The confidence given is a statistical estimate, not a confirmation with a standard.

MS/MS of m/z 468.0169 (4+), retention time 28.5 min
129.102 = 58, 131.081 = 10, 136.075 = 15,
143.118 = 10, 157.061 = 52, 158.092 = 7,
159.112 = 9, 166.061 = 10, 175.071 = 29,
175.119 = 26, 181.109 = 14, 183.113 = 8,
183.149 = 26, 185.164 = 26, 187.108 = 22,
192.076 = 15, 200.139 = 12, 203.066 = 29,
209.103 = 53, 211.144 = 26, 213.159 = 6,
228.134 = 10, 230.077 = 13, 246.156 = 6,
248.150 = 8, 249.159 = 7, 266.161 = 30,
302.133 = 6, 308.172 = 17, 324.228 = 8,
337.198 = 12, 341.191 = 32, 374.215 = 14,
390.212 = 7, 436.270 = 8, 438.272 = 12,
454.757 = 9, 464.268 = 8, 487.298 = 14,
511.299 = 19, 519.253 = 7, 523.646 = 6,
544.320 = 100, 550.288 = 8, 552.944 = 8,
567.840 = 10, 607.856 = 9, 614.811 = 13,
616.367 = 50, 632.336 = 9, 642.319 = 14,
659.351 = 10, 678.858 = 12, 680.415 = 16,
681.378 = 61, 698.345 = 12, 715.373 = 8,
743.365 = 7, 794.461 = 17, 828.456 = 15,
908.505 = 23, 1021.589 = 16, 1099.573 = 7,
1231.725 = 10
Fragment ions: 544.320: y_5, 681.378: y_6, 209.103: int. AH, 616.367: y_11 2+, 341.191: y_6 2+, 266.161: int. HK, 203.066: b_2, 175.071: a_2, 183.149: int. PL-CO, 211.144: int. PL, 175.119: y_1, 908.505: y_8, 511.299: y_9 2+, 308.172: int. VAH, 794.461: y_7, 680.415: y_12 2+, 1021.589: y_9, 181.109: int. AH-CO, 374.215: y_3, 487.298: y_4, 200.139: int. LN-CO, 438.272: int. PLLN, 337.198: int. AHK, 228.134: int. LN, 567.840: y_10 2+, 1231.725: y_11, 607.856: y_11-NH3 2+, 454.757: y_8 2+, 324.228: int. PLL, 158.092: y_1-NH3, 246.156: y_2, 302.133: b_3
Top hit: SDVAHKPLLNLHGLQAR
Probability correct: 0.99
Other contenders: none
Formula: C82H137N27O23
Theoretical neutral mass: 1868.0381 Da
Matched intensity: 63%
Backbone bonds with an ion: 14 of 16
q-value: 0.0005
Species: Phaeodactylum tricornutum
Measured neutral mass: 1868.038 Da
Order not shown by the fragments: S1-D2, A4-H5

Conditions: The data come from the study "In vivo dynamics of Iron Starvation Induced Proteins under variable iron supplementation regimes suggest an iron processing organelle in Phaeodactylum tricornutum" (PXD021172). Sample organism: Phaeodactylum tricornutum. Sample details: material: cells. Digestion: trypsin. Measured on Q Exactive Plus.